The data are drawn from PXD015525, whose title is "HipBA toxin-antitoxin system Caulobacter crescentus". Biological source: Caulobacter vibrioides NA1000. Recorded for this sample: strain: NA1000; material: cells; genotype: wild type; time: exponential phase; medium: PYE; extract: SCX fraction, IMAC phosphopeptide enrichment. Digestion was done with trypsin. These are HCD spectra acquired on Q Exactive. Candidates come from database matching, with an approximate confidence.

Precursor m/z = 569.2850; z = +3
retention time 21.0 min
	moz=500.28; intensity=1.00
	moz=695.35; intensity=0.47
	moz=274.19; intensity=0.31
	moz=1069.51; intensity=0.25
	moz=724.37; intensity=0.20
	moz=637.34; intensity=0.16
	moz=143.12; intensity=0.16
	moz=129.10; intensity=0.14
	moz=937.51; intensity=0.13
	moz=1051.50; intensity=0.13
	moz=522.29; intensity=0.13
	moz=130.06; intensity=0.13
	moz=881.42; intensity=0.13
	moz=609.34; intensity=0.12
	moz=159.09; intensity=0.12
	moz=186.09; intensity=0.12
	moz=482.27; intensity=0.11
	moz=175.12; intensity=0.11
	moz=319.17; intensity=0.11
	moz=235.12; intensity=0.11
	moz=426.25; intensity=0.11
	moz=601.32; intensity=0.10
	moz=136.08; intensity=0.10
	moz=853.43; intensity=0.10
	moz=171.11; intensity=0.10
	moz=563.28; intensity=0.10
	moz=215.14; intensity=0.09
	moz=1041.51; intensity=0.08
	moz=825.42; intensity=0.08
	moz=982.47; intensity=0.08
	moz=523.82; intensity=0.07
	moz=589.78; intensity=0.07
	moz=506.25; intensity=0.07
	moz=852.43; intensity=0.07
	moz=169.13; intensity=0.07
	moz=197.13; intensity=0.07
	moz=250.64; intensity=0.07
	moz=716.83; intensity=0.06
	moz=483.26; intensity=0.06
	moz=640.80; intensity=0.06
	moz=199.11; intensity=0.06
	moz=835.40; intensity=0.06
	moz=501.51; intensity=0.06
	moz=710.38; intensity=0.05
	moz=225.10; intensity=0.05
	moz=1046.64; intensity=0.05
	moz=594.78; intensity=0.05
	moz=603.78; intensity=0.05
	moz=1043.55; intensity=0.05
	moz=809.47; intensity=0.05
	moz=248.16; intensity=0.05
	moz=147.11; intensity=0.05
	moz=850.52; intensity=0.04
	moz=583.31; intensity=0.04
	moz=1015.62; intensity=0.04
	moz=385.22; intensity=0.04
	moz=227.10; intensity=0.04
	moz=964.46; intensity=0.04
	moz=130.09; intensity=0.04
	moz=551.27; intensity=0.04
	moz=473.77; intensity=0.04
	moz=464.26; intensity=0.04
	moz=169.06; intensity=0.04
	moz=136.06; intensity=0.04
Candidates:
* [Formyl]-GLARPGDWTSHPEVR, probability 75%
* another sequence or form, probability 25%
Neutral mass: 1704.833 Da
Interpreted peaks:
	moz=500.28; intensity=1.00; ion=y4
	moz=695.35; intensity=0.47; ion=b7
	moz=274.19; intensity=0.31; ion=y2
	moz=1069.51; intensity=0.25; ion=b10
	moz=724.37; intensity=0.20; ion=y6
	moz=637.34; intensity=0.16; ion=y5
	moz=143.12; intensity=0.16; ion=unassigned
	moz=129.10; intensity=0.14; ion=unassigned
	moz=937.51; intensity=0.13; ion=unassigned
	moz=1051.50; intensity=0.13; ion=b10-18
	moz=522.29; intensity=0.13; ion=unassigned
	moz=130.06; intensity=0.13; ion=unassigned
	moz=881.42; intensity=0.13; ion=b8
	moz=609.34; intensity=0.12; ion=unassigned
	moz=159.09; intensity=0.12; ion=imm W
	moz=186.09; intensity=0.12; ion=unassigned
	moz=482.27; intensity=0.11; ion=y4-18
	moz=175.12; intensity=0.11; ion=y1
	moz=319.17; intensity=0.11; ion=y5^2
	moz=235.12; intensity=0.11; ion=internal HP
	moz=426.25; intensity=0.11; ion=b4
	moz=601.32; intensity=0.10; ion=unassigned
	moz=136.08; intensity=0.10; ion=unassigned
	moz=853.43; intensity=0.10; ion=precursor^2
	moz=171.11; intensity=0.10; ion=a2
	moz=563.28; intensity=0.10; ion=precursor-18^3
	moz=215.14; intensity=0.09; ion=unassigned
	moz=1041.51; intensity=0.08; ion=a10
	moz=825.42; intensity=0.08; ion=y7
	moz=982.47; intensity=0.08; ion=b9
	moz=523.82; intensity=0.07; ion=unassigned
	moz=589.78; intensity=0.07; ion=unassigned
	moz=506.25; intensity=0.07; ion=y8^2
	moz=852.43; intensity=0.07; ion=unassigned
	moz=169.13; intensity=0.07; ion=unassigned
	moz=197.13; intensity=0.07; ion=unassigned
	moz=250.64; intensity=0.07; ion=y4^2
	moz=716.83; intensity=0.06; ion=b13^2
	moz=483.26; intensity=0.06; ion=y4-17
	moz=640.80; intensity=0.06; ion=y11^2
	moz=199.11; intensity=0.06; ion=b2
	moz=835.40; intensity=0.06; ion=unassigned
	moz=501.51; intensity=0.06; ion=unassigned
	moz=710.38; intensity=0.05; ion=unassigned
	moz=225.10; intensity=0.05; ion=internal SH
	moz=1046.64; intensity=0.05; ion=unassigned
	moz=594.78; intensity=0.05; ion=b11-18^2
	moz=603.78; intensity=0.05; ion=b11^2
	moz=1043.55; intensity=0.05; ion=unassigned
	moz=809.47; intensity=0.05; ion=unassigned
	moz=248.16; intensity=0.05; ion=unassigned
	moz=147.11; intensity=0.05; ion=unassigned
	moz=850.52; intensity=0.04; ion=unassigned
	moz=583.31; intensity=0.04; ion=unassigned
	moz=1015.62; intensity=0.04; ion=unassigned
	moz=385.22; intensity=0.04; ion=y3-18
	moz=227.10; intensity=0.04; ion=internal PE
	moz=964.46; intensity=0.04; ion=b9-18
	moz=130.09; intensity=0.04; ion=unassigned
	moz=551.27; intensity=0.04; ion=unassigned
	moz=473.77; intensity=0.04; ion=unassigned
	moz=464.26; intensity=0.04; ion=unassigned
	moz=169.06; intensity=0.04; ion=unassigned
	moz=136.06; intensity=0.04; ion=unassigned